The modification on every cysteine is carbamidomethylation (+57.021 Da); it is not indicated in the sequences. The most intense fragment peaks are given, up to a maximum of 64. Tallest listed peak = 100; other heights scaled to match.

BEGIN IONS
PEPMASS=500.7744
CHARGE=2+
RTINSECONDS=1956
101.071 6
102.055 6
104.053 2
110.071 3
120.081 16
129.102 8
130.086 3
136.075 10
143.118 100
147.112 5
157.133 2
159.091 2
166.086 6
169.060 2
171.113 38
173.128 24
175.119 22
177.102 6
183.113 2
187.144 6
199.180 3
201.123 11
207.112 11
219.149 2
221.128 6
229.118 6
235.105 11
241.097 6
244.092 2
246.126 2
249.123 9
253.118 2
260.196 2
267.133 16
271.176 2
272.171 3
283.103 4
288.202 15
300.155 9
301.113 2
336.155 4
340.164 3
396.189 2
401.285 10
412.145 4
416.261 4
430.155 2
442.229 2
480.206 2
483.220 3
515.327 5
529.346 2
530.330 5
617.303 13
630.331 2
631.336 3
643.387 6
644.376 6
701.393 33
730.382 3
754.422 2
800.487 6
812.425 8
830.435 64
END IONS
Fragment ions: 175.119 y1 +R, 288.202 y2 +I, 401.285 y3 +I, 530.330 y4 +E, 644.376 y5 +N, 701.393 y6 +G, 830.435 y7 +E, 171.113 b2 +AV, 300.155 b3 +E, 271.176 y2-NH3, 812.425 y7-H2O, 143.118 a2, 201.123 VE-CO internal, 229.118 VE internal, 244.092 NE internal, 283.103 EGN-H2O internal, 301.113 EGN internal, 430.155 EGNE internal, 102.055 imm E
Plausible peptides:
  AVEGNEIIR: confident
Modifications: none
Elemental formula: C42H73N13O15
Calculated monoisotopic mass: 999.5349 Da
Error: -0.7 ppm
From protein: Ribulose bisphosphate carboxylase large chain (rbcL, O03042)
Measured neutral mass: 999.534 Da
Peptide ends: one end was not made by the enzyme
Order not fixed by the main ion series: A1-V2

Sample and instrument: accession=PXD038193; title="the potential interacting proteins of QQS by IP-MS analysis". Source species: Arabidopsis thaliana. Sample conditions: material: anthers; time: flower stage 12-15; genotype: QQS overexpression (35S:QQS-GFP); extract: anti-GFP immunoprecipitation. The digestion used trypsin. Mass spectrometer: LTQ. Fragmentation method: HCD.